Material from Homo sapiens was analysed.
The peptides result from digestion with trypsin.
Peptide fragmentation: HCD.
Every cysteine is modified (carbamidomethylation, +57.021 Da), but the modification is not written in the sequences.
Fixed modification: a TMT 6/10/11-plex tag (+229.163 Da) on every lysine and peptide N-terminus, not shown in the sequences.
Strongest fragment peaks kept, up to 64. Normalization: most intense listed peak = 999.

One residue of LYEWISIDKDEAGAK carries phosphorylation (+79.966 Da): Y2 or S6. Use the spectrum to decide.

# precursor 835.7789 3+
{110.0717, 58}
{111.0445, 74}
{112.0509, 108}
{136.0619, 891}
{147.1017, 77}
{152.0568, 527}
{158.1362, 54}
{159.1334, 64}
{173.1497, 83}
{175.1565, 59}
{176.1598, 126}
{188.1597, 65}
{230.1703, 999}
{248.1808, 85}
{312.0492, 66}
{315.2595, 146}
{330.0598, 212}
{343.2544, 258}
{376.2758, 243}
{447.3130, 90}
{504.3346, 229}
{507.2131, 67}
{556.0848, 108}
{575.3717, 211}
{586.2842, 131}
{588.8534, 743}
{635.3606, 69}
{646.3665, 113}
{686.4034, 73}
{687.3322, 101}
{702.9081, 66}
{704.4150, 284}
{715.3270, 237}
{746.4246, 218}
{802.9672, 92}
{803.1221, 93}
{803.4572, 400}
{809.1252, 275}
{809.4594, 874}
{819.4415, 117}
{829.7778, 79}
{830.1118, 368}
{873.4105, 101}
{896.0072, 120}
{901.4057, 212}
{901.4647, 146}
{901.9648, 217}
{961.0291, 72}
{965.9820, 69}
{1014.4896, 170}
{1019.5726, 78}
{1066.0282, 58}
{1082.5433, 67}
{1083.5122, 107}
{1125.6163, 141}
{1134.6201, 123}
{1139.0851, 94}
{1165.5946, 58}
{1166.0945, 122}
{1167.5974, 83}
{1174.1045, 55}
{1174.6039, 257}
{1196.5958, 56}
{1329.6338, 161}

LY(ph)EWISIDKDEAGAK, with Y2 as the site. The observation of b3+ at 715.3270, y10++ at 746.4246 and b4+ at 901.4057 is consistent with Y2 and inconsistent with S6.

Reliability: secure
Labelled peaks:
230.1703  cleaved tag
588.8534  y7++
830.1118  precursor-NH3+++
704.4150  y5+
343.2544  b1+
376.2758  y1+
715.3270  b3+
504.3346  y3+
746.4246  y10++
901.9648  b10++ isotope
901.4057  b4+
575.3717  y4+
1014.4896  b5+
1329.6338  b8+
315.2595  a1+
901.4647  b10++
586.2842  b2+
896.0072  y12++
819.4415  y6+
646.3665  y8++
1083.5122  b6-H2O+
687.3322  a3+
873.4105  a4+
803.1221  precursor-H3PO4+++
802.9672  y11++
447.3130  y2+
829.7778  precursor-H2O+++
686.4034  y5-H2O+
965.9820  b11++
702.9081  y9++
1196.5958  b7-H2O+